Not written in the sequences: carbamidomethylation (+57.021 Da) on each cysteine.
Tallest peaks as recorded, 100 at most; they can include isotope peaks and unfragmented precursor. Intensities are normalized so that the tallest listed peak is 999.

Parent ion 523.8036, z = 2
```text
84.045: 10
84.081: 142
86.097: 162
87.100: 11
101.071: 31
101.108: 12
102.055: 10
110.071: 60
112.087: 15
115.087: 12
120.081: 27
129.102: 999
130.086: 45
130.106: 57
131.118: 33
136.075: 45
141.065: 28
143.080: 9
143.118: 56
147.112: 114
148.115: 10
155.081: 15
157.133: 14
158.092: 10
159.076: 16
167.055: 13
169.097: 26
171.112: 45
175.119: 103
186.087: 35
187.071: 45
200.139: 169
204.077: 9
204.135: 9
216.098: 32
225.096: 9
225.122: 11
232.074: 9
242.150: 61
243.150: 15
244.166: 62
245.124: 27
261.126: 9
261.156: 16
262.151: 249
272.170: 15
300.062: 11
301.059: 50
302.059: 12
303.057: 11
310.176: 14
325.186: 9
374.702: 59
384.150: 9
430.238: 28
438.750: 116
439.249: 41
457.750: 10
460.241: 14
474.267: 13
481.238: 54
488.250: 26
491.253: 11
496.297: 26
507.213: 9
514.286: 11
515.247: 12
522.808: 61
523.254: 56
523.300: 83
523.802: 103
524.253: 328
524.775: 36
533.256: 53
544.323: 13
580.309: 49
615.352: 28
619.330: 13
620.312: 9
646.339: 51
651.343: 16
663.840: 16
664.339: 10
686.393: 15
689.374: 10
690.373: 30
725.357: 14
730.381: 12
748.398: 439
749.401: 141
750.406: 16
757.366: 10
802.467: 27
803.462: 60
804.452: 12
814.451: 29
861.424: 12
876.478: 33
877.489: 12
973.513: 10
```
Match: VAKPAVGYGGK, very strong
Modifications: none | Chemical formula: C48H79N13O13 | Mass error: +0.6 ppm | Bond coverage: 9 of 10 | Stretches of unproven order: G7-Y8
Peak annotations: 84.081 Imm-K-NH3, 101.108 Imm-K, 129.102 y1-H2O, 130.086 y1-NH3, 130.106 y1-H2O isotope, 136.075 Imm-Y, 143.118 a2, 147.112 y1, 148.115 y1 isotope, 171.112 b2, 204.135 y2, 261.156 y3, 325.186 int PAVG, 374.702 y8^2, 430.238 y9-NH3^2, 438.750 y9^2, 439.249 y9^2 isotope, 474.267 y10^2, 481.238 y5, 488.250 int PAVGY, 523.802 prec^2, 580.309 y6, 651.343 y7, 748.398 y8, 749.401 y8 isotope, 750.406 y8 2nd isotope

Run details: Digestion enzyme: trypsin.